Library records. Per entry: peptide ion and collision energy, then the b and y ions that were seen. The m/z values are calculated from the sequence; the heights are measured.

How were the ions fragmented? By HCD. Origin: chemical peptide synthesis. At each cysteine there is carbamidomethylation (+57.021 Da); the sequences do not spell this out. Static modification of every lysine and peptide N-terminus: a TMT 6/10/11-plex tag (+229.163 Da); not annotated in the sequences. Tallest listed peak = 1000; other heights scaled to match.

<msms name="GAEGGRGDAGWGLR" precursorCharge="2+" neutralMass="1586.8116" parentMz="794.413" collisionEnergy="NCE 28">
<mz>175.119 287.192 288.203 345.224 358.229 465.236 487.271 531.304 551.281 588.325 601.314 622.305 650.815 651.321 659.362 707.357 757.415 831.411 929.464 1101.555 1413.707</mz>
<intensity>370 20 30 40 40 50 180 20 270 20 20 20 40 40 1000 100 80 80 660 30 50</intensity>
<ion>"y1" "b1" "y2" "y3" "b2" "b8(2+)" "b3" "y4" "y11(2+)" "y5" "b5" "b11(2+)" "b12(2+)" "y13(2+)" "y6" "b13(2+)" "b6" "y8" "b8" "y11" "b13"</ion>
</msms>

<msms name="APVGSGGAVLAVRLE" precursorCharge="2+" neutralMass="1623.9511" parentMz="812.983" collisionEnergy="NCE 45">
<mz>148.060 261.145 301.207 398.260 417.246 497.328 516.314 554.350 587.351 641.382 682.914 698.403 700.435 755.425 799.504 826.462 870.541 925.530 927.562 984.584 1038.615 1071.616 1109.652 1128.637 1208.720 1227.706 1324.758</mz>
<intensity>30 80 1000 160 120 120 80 70 100 50 10 40 100 230 70 430 40 160 20 50 40 50 10 140 10 60 160</intensity>
<ion>"y1" "y2" "b1" "b2" "y3" "b3" "y4" "b4" "y5" "b5" "b13(2+)" "b6" "y6" "b7" "y7" "b8" "y8" "b9" "y9" "y10" "b10" "y11" "b11" "y12" "b12" "y13" "y14"</ion>
</msms>

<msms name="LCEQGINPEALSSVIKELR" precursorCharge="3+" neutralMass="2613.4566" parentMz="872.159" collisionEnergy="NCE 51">
<mz>175.119 288.203 343.254 417.246 503.285 632.328 672.924 760.386 774.503 817.408 887.588 930.492 1044.535 1073.688 1160.720 1273.804 1344.841 1473.884 1570.937</mz>
<intensity>480 400 810 50 870 810 10 660 40 1000 40 130 160 30 60 30 40 10 20</intensity>
<ion>"y1" "y2" "b1" "y3" "b2" "b3" "y10(2+)" "b4" "y4" "b5" "y5" "b6" "b7" "y7" "y8" "y9" "y10" "y11" "y12"</ion>
</msms>

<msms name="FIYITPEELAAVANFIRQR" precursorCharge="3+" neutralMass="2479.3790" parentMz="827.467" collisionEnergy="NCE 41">
<mz>175.119 286.685 303.178 377.239 452.759 459.279 490.323 502.293 537.812 572.363 573.331 629.873 653.386 694.394 719.431 758.915 766.470 807.442 833.474 857.965 867.518 904.511 914.507 996.039 1003.580 1074.617 1093.613 1145.654 1222.656 1258.738 1387.781 1613.876</mz>
<intensity>380 20 160 1000 40 50 870 40 50 30 40 50 940 50 20 10 490 70 30 30 540 70 10 20 30 30 50 40 70 20 20 10</intensity>
<ion>"y1" "y4(2+)" "y2" "b1" "y7(2+)" "y3" "b2" "y8(2+)" "y9(2+)" "y4" "y10(2+)" "y11(2+)" "b3" "y12(2+)" "y5" "y13(2+)" "b4" "y14(2+)" "y6" "y15(2+)" "b5" "y7" "y16(2+)" "y17(2+)" "y8" "y9" "b7" "y10" "b8" "y11" "y12" "y14"</ion>
</msms>

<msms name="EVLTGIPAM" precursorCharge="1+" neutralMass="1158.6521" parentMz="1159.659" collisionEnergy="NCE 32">
<mz>318.148 359.213 458.281 571.365 672.413 729.434 842.518 939.571 1010.608</mz>
<intensity>50 90 180 210 190 1000 750 20 30</intensity>
<ion>"y3" "b1" "b2" "b3" "b4" "b5" "b6" "b7" "b8"</ion>
</msms>

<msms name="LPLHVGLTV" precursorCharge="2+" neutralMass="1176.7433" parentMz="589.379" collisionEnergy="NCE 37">
<mz>110.071 219.134 343.254 345.729 395.263 423.774 440.307 480.316 530.839 553.391 625.367 690.450 789.518 835.504 846.540</mz>
<intensity>560 110 180 1000 170 630 40 70 30 830 10 170 20 10 20</intensity>
<ion>"imm. H" "y2" "b1" "b4(2+)" "b5(2+)" "b6(2+)" "b2" "b7(2+)" "b8(2+)" "b3" "y6" "b4" "b5" "y8" "b6"</ion>
</msms>

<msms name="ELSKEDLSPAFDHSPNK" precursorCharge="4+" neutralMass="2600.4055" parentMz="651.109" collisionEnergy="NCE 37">
<mz>294.189 337.705 359.213 376.276 406.235 458.797 472.297 490.319 523.318 537.282 559.329 580.832 587.371 621.327 637.374 643.344 674.403 680.890 704.705 721.385 729.416 742.720 764.935 811.462 838.469 895.982 926.489 964.512 1073.558 1144.595 1160.656 1273.740 1360.772</mz>
<intensity>110 30 60 170 40 30 30 150 50 10 10 510 1000 20 160 110 300 410 10 10 30 10 260 30 70 580 20 10 140 100 20 10 20</intensity>
<ion>"y3(2+)" "y4(2+)" "b1" "y1" "y5(2+)" "b4(2+)" "b2" "y2" "b5(2+)" "y7(2+)" "b3" "b6(2+)" "y3" "y9(2+)" "b7(2+)" "b13(3+)" "y4" "b8(2+)" "b15(3+)" "y11(2+)" "b9(2+)" "b16(3+)" "b10(2+)" "y5" "b11(2+)" "b12(2+)" "y6" "b13(2+)" "y7" "y8" "b6" "b7" "b8"</ion>
</msms>